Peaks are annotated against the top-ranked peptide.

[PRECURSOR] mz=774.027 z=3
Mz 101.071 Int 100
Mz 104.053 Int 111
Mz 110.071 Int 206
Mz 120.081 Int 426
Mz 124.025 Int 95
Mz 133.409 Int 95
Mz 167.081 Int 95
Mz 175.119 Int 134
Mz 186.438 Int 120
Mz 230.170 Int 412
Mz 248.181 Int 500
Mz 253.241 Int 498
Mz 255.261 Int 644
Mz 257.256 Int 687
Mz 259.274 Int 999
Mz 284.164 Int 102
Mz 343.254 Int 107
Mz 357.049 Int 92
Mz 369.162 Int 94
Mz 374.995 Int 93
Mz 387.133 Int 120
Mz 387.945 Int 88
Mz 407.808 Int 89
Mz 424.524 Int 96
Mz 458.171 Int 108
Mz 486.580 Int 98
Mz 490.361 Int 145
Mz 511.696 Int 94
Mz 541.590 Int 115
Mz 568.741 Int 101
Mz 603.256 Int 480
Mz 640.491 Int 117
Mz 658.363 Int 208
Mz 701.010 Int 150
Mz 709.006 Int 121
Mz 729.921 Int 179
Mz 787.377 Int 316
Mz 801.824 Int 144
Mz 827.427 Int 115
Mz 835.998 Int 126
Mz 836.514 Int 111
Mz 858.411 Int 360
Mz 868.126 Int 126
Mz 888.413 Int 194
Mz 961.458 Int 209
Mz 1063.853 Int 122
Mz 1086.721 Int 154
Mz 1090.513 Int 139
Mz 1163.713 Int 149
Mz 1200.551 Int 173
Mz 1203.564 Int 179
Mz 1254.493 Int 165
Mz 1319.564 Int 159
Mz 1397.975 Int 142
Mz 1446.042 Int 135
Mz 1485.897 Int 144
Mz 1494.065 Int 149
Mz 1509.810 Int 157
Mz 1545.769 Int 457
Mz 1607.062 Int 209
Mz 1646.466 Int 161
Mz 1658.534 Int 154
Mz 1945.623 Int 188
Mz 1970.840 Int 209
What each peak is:
175.119,y1
658.363,y6
888.413,y8
1203.564,y11
603.256,b5
787.377,b7
858.411,b8
1319.564,b12
101.071,imm Q
104.053,imm M
Likeliest peptide: RMEADIAAMQSDLDDALNGQR, very likely
Monoisotopic mass: 2319.0583 Da
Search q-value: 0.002
Neutral mass: 2319.059 Da

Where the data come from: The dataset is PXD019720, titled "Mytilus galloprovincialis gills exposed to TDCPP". Source organism: Mytilus galloprovincialis. Sample details: run type: fraction series; material: gills; mixed conditions: control, solvent control (acetone) and TDCPP 10 µg/L at 7 and 28 days; extract: high pH reversed-phase peptide fraction; fraction: fraction 8. Digestion was done with trypsin. Acquisition instrument: LTQ Orbitrap Elite.